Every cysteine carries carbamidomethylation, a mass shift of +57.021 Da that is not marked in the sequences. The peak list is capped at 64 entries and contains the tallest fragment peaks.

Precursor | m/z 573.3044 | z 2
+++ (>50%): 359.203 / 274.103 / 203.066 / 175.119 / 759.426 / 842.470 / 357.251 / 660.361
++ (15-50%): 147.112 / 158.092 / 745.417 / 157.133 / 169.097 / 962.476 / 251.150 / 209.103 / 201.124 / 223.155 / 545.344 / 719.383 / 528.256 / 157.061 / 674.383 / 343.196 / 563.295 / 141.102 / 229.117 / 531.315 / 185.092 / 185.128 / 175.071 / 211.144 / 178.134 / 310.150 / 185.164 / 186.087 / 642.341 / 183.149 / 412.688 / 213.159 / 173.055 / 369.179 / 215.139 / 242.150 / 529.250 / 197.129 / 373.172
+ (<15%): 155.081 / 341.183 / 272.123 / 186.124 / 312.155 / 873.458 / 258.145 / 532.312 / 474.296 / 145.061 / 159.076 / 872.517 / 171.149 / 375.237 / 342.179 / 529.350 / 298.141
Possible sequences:
#1 SDALVESSPLK (confident, 99%)
Molecular formula: C49H84N12O19
Precursor mass error: -2.9 ppm
Explained intensity: 28%
Cleavages seen: 7 of 10
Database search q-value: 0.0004
Protein: 3-isopropylmalate dehydrogenase (MMYC01_207735, A0A175VWJ3)
Organism: Madurella mycetomatis
Measured neutral mass: 1144.594 Da
Peptide ends: one end was not made by the enzyme
Fragment ions: 147.11 (y1), 175.07 (a2), 203.07 (b2), 272.12 (int(SSP)), 274.10 (b3), 357.25 (y3), 369.18 (b4-H2O), 531.32 (y5), 642.34 (y6-H2O), 660.36 (y6), 759.43 (y7), 872.52 (y8)

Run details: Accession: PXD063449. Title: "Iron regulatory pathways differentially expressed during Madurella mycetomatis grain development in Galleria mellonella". Sample species: Madurella mycetomatis. Experimental condition: strain: MM55; material: mycelia; treatment: iron limitation; time: 7 days; medium: iron-deplete yeast nitrogen base with glucose and glutamine, pH 6.5; extract: SDS lysate, FASP tryptic digest. Protein cleavage by trypsin. Instrument: Q Exactive (fragmentation by HCD).